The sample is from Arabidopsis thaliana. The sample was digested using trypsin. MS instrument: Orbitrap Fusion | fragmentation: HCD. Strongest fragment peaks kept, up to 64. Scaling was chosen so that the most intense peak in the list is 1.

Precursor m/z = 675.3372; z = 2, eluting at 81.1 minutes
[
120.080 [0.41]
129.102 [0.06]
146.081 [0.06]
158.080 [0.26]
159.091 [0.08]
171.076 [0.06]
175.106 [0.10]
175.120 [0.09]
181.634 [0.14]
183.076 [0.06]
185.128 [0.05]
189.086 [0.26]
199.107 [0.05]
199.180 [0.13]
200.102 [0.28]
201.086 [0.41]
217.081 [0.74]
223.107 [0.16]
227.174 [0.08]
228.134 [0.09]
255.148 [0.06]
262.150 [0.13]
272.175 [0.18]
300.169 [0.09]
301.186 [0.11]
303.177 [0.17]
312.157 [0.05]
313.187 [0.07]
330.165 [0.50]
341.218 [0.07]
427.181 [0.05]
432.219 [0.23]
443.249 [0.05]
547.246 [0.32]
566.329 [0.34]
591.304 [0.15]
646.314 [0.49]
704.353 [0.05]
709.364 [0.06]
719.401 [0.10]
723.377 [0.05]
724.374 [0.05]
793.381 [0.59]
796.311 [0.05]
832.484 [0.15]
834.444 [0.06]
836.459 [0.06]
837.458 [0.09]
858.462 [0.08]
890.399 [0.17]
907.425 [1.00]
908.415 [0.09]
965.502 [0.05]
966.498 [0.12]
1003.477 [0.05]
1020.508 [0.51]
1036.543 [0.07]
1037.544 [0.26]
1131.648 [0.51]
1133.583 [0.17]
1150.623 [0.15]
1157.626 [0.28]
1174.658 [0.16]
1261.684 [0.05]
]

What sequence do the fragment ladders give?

The neutral mass calculated from the precursor m/z 675.3372 and charge 2+ is 1348.660 Da.

y series from the C-terminal end, starting value H2O + H+ (19.018):
y1 175.120: +156.102 = R
y2 303.177: +128.057 = Q
y3 432.219: +129.042 = E
y4 547.246: +115.027 = D
y5 646.314: +99.068 = V
y6 793.381: +147.067 = F
y7 907.425: +114.044 = N
y8 1020.508: +113.083 = L/I
y9 1133.583: +113.075 = L/I
Subtracting the last y ion from MH+: 216.08 = perhaps C + L/I, or D + T, or E + S (order unknown)

Take a proton (1.007) as the start and read the b series from the N-terminus:
b2 217.081: +216.074 = perhaps C + L/I, or D + T, or E + S (order unknown)
b3 330.165: +113.084 = L/I
b4 443.249: +113.084 = L/I
b6 704.353: +261.104 = perhaps F + N (order unknown)

From these steps alone: [216.074]LLNFVDEQR. Mass does not tell L from I, so L stands for either.

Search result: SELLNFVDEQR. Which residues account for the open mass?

The gap of 216.074 is SE, calculated 216.075.
Its calculated mass is 1348.662 Da, and the precursor gives 1348.660.

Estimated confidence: 99%
Ions assigned: imm(F) (120.080) | y1 (175.120) | a2 (189.086) | internal LL-CO (199.180) | b2 (217.081) | internal LL (227.174) | internal LN (228.134) | y2 (303.177) | b3-H2O (312.157) | b3 (330.165) | internal LLN (341.218) | y3 (432.219) | b4 (443.249) | y4 (547.246) | y5 (646.314) | b6 (704.353) | y6 (793.381) | y7-NH3 (890.399) | y7 (907.425) | y8-NH3 (1003.477) | y8 (1020.508) | y9 (1133.583)